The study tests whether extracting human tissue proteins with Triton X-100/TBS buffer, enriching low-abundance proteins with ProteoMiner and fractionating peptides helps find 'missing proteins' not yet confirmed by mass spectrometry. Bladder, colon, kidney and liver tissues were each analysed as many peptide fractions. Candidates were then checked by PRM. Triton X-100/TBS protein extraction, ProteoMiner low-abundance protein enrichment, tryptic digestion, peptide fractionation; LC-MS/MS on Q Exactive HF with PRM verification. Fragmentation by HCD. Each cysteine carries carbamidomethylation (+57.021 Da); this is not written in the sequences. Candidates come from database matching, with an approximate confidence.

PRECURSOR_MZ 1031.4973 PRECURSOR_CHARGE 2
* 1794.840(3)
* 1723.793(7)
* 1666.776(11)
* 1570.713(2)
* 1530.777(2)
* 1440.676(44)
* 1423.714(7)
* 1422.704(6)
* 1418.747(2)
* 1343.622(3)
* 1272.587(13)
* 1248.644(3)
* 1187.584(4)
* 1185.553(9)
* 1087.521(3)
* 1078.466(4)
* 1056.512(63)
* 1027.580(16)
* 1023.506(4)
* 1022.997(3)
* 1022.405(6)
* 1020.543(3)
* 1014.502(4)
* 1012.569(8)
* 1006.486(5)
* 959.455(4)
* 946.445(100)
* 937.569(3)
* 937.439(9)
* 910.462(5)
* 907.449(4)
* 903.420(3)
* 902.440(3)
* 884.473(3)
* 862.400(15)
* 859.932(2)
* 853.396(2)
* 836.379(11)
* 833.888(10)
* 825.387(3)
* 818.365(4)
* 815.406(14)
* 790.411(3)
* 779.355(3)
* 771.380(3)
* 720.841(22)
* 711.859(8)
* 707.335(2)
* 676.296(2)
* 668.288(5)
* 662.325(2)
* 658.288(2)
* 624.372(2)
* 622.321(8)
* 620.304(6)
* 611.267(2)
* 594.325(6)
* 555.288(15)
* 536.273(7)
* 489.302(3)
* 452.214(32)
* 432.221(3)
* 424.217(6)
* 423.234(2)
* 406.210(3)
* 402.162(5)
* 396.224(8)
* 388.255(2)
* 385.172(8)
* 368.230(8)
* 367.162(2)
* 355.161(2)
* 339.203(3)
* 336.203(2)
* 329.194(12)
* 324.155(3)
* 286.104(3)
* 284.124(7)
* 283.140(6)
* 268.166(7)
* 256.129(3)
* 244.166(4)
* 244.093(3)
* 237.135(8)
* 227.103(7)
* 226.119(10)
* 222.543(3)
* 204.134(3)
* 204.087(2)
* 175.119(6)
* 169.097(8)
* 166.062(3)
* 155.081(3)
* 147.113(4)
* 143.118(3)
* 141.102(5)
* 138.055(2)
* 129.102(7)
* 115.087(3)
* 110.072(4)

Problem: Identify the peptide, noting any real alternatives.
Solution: GLPAGPEPASEPGSPYPEGPR 99%

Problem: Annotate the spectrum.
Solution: 141.102 -> PA-CO internal; 143.118 -> a2; 155.081 -> GP internal; 169.097 -> PA internal; 175.119 -> y1; 226.119 -> PAG internal; 227.103 -> PE internal; 256.129 -> PAS internal; 268.166 -> b3; 284.124 -> GPE internal; 324.155 -> PEP internal; 329.194 -> y3; 339.203 -> b4; 355.161 -> AGPE internal; 368.230 -> a5; 385.172 -> EPAS internal; 396.224 -> b5; 452.214 -> PAGPE internal; 555.288 -> y5; 594.325 -> a7; 611.267 -> PEPASE internal; 622.321 -> b7; 720.841 -> y14++; 790.411 -> b9; 815.406 -> y7; 833.888 -> y16++; 853.396 -> y17-H2O++; 862.400 -> y17++; 902.440 -> y8; 937.439 -> y19-H2O++; 946.445 -> y19++; 959.455 -> y9; 1006.486 -> b11; 1056.512 -> y10; 1185.553 -> y11; 1272.587 -> y12; 1343.622 -> y13; 1440.676 -> y14; 1666.776 -> y16; 1723.793 -> y17; 1794.840 -> y18

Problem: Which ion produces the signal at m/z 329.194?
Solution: The annotation at m/z 329.194 is y3, which stands for the last 3 residues (GPR), charge 1+.

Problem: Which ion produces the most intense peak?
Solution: The m/z 946.445 peak is y19++, meaning the last 19 residues (PAGPEPASEPGSPYPEGPR), charge 2+.

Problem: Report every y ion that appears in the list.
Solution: y1, y3, y5, y7, y8, y9, y10, y11, y12, y13, y14, y16, y17, y18 and y19.